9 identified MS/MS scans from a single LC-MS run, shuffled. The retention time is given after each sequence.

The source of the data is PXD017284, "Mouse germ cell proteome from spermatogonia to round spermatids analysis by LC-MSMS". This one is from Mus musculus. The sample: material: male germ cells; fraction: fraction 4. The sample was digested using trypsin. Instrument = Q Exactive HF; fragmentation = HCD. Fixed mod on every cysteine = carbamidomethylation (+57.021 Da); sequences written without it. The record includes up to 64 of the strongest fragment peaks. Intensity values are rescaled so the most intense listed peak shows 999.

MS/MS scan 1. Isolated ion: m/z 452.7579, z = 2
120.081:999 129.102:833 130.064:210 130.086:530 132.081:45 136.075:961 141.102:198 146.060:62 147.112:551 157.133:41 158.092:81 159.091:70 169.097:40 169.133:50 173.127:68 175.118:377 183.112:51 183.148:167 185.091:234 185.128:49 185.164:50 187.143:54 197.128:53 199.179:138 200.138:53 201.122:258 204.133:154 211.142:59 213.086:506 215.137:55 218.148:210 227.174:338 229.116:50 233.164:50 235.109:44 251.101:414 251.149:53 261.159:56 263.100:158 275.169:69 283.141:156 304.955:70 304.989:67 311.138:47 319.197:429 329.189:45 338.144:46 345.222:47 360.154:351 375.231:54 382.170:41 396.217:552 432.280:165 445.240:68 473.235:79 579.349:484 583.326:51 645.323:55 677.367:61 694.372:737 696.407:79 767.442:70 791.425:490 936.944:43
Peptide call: LPDFLTAK
P(correct): 99%
Competing matches: none found
Ions assigned:
120.081 imm(F)
129.102 y1-H2O
694.372 y6
396.217 y7²⁺
147.112 y1
130.086 y1-NH3
213.086 int(PD)
791.425 y7
579.349 y5
319.197 y3
360.154 int(PDF)
201.122 y2-NH3
185.091 int(PD-CO)
218.148 y2
183.148 a2
432.280 y4
263.100 int(DF)
473.235 b4
445.240 a4
211.142 b2
261.159 int(FL)
215.137 int(LT)
645.323 int(PDFLTA)
187.143 int(LT-CO)
197.128 int(LT-H2O)
200.138 y2-H2O
233.164 int(FL-CO)
235.109 int(DF-CO)
Eluted at 60.7 min

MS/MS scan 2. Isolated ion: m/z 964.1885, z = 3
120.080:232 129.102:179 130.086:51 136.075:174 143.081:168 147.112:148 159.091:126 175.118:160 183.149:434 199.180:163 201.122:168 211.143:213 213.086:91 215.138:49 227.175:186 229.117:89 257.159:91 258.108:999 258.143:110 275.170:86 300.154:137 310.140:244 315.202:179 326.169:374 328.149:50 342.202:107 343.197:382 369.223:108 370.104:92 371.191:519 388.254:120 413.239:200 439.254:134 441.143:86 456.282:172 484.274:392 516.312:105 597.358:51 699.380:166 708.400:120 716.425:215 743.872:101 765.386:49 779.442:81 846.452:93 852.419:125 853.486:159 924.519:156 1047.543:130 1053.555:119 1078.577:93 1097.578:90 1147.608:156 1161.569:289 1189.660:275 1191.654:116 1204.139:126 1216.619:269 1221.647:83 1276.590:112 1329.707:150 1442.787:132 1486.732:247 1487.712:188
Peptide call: AADLLLTVTADHNLLLYEAHSLQLQK
P(correct): 99%
Competing matches: none found
Ions assigned:
258.108 b3
371.191 b4
484.274 b5
343.197 a4
1216.619 y10
716.425 y6
413.239 int(ADLL)
227.175 int(LL)
315.202 y5²⁺
129.102 y1-H2O
136.075 imm(Y)
456.282 a5
143.081 b2
201.122 int(TV)
199.180 int(LL-CO)
853.486 y7
924.519 y8
1147.608 y20²⁺
1329.707 y11
147.112 y1
300.154 int(ADL)
1442.787 y12
1047.543 y18²⁺
1204.139 y21²⁺
388.254 y3
1053.555 y9
258.143 y2-NH3
342.202 int(DLL)
516.312 y4
257.159 y2-H2O
229.117 int(DL)
275.170 y2
1221.647 b12
130.086 y1-NH3
597.358 b6
215.138 int(LT)
Eluted at 82.2 min

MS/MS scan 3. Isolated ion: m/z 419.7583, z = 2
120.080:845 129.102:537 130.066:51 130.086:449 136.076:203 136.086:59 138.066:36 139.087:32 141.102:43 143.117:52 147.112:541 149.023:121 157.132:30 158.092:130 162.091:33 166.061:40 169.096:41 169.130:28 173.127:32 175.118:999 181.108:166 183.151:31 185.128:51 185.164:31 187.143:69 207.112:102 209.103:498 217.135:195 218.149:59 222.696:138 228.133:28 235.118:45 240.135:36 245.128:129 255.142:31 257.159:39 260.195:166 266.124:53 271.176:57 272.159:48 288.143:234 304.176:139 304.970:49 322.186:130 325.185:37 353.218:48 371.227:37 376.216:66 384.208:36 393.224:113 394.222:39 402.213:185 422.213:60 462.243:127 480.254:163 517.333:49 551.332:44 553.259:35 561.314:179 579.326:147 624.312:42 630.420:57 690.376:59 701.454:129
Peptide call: HALASVIK
P(correct): 99%
Competing matches: none found
Ions assigned:
147.112 y1
129.102 y1-H2O
209.103 b2
130.086 y1-NH3
561.314 b6-H2O
260.195 y2
181.108 a2
480.254 b5
579.326 b6
304.176 b3-H2O
322.186 b3
701.454 y7
462.243 b5-H2O
393.224 b4
630.420 y6
517.333 y5
272.159 int(LAS)
551.332 a6
371.227 int(LASV)
Eluted at 23.7 min

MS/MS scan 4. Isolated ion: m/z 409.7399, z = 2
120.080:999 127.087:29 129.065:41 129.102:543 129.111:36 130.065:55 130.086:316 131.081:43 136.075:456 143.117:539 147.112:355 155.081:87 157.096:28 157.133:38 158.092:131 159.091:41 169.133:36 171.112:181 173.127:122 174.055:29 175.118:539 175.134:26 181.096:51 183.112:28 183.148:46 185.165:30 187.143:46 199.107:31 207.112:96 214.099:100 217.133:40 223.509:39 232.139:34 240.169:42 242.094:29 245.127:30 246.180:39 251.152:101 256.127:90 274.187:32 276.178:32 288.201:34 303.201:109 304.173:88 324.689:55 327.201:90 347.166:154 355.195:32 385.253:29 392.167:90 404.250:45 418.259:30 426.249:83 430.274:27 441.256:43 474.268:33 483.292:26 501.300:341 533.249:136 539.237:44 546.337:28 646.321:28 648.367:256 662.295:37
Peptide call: AVFPTGVK
P(correct): 99%
Competing matches: none found
Ions assigned:
120.080 imm(F)
129.102 y1-H2O
143.117 a2
147.112 y1
501.300 y5
130.086 y1-NH3
648.367 y6
171.112 b2
303.201 y3
251.152 y5²⁺
256.127 int(PTG)
324.689 y6²⁺
181.096 int(PT-H2O)
404.250 y4
217.133 int(FP-CO)
246.180 y2
355.195 int(PTGV)
199.107 int(PT)
245.127 int(FP)
157.096 int(GV)
483.292 y5-H2O
Eluted at 37.7 min

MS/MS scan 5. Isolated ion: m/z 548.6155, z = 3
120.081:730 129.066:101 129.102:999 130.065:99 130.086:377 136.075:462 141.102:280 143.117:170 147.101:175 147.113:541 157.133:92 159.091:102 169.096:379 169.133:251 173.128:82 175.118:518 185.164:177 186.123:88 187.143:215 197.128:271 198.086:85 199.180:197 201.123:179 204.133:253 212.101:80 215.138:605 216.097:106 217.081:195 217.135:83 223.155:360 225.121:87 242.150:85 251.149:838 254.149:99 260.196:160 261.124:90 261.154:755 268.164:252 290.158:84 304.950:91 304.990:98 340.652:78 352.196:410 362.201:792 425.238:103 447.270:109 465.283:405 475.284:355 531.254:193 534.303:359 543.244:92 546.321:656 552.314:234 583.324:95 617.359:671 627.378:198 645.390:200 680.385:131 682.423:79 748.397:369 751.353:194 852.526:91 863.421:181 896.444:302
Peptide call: HLTLSQTDMAALTGGK
P(correct): 99%
Competing matches: none found
Ions assigned:
129.102 y1-H2O
251.149 b2
362.201 y4
261.154 y3
617.359 y7
546.321 y6
215.138 int(LT)
147.113 y1
352.196 b3
465.283 b4
130.086 y1-NH3
748.397 y8
223.155 a2
534.303 b5-H2O
475.284 y5
896.444 b8
197.128 int(LT-H2O)
204.133 y2
552.314 b5
187.143 int(LT-CO)
217.081 int(TD)
863.421 y9
201.123 int(LS)
447.270 b4-H2O
216.097 int(SQ)
186.123 y2-H2O
198.086 int(SQ-H2O)
173.128 int(LS-CO)
Eluted at 55.1 min

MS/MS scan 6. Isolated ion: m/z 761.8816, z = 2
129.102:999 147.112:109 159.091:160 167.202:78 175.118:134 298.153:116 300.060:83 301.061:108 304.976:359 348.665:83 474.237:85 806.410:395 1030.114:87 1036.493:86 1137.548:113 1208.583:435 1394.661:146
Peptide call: KWATTEPQFTASR
P(correct): 99%
Competing matches: none found
Ions assigned:
1208.583 y11
806.410 y7
159.091 imm(W)
1394.661 y12
175.118 y1
298.153 b2-NH3
1137.548 y10
1036.493 y9
Eluted at 40.0 min

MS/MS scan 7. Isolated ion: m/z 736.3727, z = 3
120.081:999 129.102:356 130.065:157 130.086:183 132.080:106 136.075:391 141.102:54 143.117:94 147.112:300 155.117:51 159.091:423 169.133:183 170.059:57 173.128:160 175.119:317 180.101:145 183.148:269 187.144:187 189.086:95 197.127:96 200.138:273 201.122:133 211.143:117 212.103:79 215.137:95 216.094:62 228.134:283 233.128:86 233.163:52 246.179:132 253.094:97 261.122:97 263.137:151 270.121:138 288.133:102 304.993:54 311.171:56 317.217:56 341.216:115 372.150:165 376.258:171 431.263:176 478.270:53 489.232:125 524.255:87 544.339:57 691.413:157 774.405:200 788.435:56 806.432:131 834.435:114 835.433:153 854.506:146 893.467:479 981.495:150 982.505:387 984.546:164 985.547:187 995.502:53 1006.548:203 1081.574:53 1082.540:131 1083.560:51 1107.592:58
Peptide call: WTVHGKEDFTLSDFINAVK
P(correct): 99%
Competing matches: none found
Ions assigned:
120.081 imm(F)
893.467 y8
159.091 imm(W)
129.102 y1-H2O
147.112 y1
1006.548 y9
130.086 y1-NH3
431.263 y4
691.413 y6
270.121 b2-H2O
246.179 y2
806.432 y7
288.133 b2
524.255 b4
1107.592 y10
544.339 y5
788.435 y7-H2O
317.217 y3
Eluted at 79.2 min

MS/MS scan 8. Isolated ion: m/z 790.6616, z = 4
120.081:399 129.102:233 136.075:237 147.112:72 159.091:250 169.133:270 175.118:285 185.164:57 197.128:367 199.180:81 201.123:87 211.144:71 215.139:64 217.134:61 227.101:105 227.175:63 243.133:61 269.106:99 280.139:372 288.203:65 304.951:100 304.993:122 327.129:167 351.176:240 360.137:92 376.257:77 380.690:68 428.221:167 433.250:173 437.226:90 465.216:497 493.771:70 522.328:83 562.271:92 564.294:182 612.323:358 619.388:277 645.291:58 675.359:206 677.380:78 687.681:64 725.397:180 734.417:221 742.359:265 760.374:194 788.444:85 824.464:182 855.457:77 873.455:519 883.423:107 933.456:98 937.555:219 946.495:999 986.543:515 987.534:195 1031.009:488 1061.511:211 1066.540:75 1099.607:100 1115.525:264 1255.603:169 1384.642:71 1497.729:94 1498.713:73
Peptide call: AAHANPPTLLLPVVHMLEGHDPDDLAFLR
P(correct): 99%
Competing matches: none found
Ions assigned:
946.495 y8
873.455 b9
986.543 b10
465.216 b5
1031.009 y18²⁺
120.081 imm(F)
280.139 b3
197.128 int(PV)
175.118 y1
619.388 y5
169.133 int(PV-CO)
742.359 b8-H2O
351.176 b4
734.417 y6
1061.511 y9
760.374 b8
564.294 int(PVVHM)
1255.603 y11
428.221 b9-H2O²⁺
883.423 y15²⁺
1099.607 b11
269.106 int(HM)
1497.729 y13
562.271 b6
437.226 b9²⁺
522.328 int(PPTLL)
199.180 int(LL-CO)
677.380 int(PVVHML)
211.144 int(LP)
1384.642 y12
493.771 b10²⁺
380.690 b8²⁺
288.203 y2
215.139 int(TL)
687.681 y18³⁺
227.175 int(LL)
243.133 int(LE)
Eluted at 84.4 min

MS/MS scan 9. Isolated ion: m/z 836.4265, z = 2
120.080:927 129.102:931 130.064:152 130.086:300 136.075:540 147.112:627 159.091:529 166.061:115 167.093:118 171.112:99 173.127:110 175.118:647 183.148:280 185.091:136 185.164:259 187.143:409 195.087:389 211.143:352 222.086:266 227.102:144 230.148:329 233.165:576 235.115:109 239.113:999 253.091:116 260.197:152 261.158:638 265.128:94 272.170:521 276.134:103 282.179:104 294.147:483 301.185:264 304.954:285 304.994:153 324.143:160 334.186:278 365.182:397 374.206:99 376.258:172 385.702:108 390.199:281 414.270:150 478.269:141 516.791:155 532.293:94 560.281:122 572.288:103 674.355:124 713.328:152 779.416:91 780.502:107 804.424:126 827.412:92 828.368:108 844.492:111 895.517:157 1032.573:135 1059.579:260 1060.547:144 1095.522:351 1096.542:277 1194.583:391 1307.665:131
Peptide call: LFEWHDGPLVLAM(ox)K
P(correct): 99%
Competing matches: none found
Ions assigned:
129.102 y1-H2O
120.080 imm(F)
261.158 b2
147.112 y1
233.165 a2
159.091 imm(W)
294.147 y2
365.182 y3
1194.583 b10
1095.522 b9
230.148 y2-CH4SO
130.086 y1-NH3
390.199 b3
301.185 y3-CH4SO
895.517 y9-CH4SO
713.328 b5
414.270 y4-CH4SO
478.269 y4
1032.573 y10-CH4SO
1307.665 b11
804.424 precursor-CH4SO²⁺
844.492 y8
828.368 b6
276.134 y2-H2O
827.412 precursor-H2O²⁺
Eluted at 74.3 min